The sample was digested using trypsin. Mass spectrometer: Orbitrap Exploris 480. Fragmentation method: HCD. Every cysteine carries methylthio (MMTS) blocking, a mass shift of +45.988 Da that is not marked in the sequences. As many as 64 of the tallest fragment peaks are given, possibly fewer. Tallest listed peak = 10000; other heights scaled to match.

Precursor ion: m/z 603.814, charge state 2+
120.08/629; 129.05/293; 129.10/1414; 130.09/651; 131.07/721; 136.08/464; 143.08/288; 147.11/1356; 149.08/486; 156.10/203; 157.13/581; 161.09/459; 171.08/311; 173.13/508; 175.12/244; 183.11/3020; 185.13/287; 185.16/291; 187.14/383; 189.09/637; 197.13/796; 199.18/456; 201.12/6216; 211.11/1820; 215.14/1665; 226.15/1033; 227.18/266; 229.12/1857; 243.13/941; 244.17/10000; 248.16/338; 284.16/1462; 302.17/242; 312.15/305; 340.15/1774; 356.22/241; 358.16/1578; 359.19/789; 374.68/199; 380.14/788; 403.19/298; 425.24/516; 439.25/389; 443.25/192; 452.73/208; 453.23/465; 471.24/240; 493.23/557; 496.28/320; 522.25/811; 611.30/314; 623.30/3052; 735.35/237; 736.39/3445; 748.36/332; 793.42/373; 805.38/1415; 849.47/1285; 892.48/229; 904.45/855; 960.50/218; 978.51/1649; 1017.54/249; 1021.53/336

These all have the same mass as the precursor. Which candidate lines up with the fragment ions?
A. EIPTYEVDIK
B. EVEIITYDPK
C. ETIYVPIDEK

The answer is B. Series b and y, matched ions: 3 for A, 13 for B and 1 for C.

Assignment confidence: very high
Peak annotations: y2 (244.17) | a2 (201.12) | y6 (736.39) | y5 (623.30) | b2 (229.12) | b2-H2O (211.11) | b3-H2O (340.15) | internal IT (215.14) | y8 (978.51) | b3 (358.16) | y1-H2O (129.10) | y1 (147.11) | y7 (849.47) | y2-H2O (226.15) | internal EI (243.13) | y4 (522.25) | internal IT-H2O (197.13) | y3 (359.19) | internal TYD (380.14) | y1-NH3 (130.09) | internal ITYD (493.23) | y7++ (425.24) | b4-H2O (453.23) | imm(Y) (136.08) | internal II-CO (199.18) | internal IT-CO (187.14) | y5++ (312.15) | internal II (227.18) | internal EII (356.22) | b4 (471.24) | y8-H2O (960.50) | a4 (443.25)